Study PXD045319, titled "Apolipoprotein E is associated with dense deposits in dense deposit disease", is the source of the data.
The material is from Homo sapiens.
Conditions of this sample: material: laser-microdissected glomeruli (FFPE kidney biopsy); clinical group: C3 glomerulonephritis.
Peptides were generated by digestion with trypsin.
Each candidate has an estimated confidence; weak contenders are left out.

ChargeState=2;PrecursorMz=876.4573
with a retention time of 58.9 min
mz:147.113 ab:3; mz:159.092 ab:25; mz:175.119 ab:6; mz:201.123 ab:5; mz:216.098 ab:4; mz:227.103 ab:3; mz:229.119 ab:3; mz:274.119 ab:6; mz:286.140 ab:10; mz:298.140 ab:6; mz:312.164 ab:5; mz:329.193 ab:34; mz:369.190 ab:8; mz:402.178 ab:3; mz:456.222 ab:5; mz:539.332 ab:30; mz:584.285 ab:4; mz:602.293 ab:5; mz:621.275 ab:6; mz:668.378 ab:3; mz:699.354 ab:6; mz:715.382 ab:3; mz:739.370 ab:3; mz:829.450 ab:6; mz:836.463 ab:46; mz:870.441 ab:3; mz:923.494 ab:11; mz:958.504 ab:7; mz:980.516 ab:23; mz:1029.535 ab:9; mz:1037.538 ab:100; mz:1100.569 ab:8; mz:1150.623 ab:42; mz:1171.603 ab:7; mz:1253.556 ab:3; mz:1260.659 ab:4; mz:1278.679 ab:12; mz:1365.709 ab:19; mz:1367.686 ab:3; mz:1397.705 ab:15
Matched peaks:
* 159.092 = imm. W
* 175.119 = y(1)
* 201.123 = b(2)
* 216.098 = SQ internal
* 227.103 = EP internal
* 274.119 = SW internal
* 298.140 = PAE internal
* 312.164 = y(3)-NH3
* 329.193 = y(3)
* 369.190 = b(3)-H2O
* 402.178 = WSQ internal
* 456.222 = b(4)-H2O
* 539.332 = y(5)
* 584.285 = b(5)-H2O
* 602.293 = b(5)
* 668.378 = y(6)
* 715.382 = b(6)
* 836.463 = y(8)
* 923.494 = y(9)
* 980.516 = y(10)
* 1037.538 = y(11)
* 1150.623 = y(12)
* 1260.659 = y(13)-H2O
* 1278.679 = y(13)
* 1365.709 = y(14)
Shortlist:
* LSWSQLGGSPAEPIPGR, probability 0.99
Modifications: none | Molecular formula: C78H122N22O24 | Error: -0.1 ppm | Matched intensity: 82% | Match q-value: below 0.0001 | Protein's organism: Homo sapiens | Precursor neutral mass: 1750.900 Da | Order taken from the database: L1-S2, P10-A11, P13-I14, P15-G16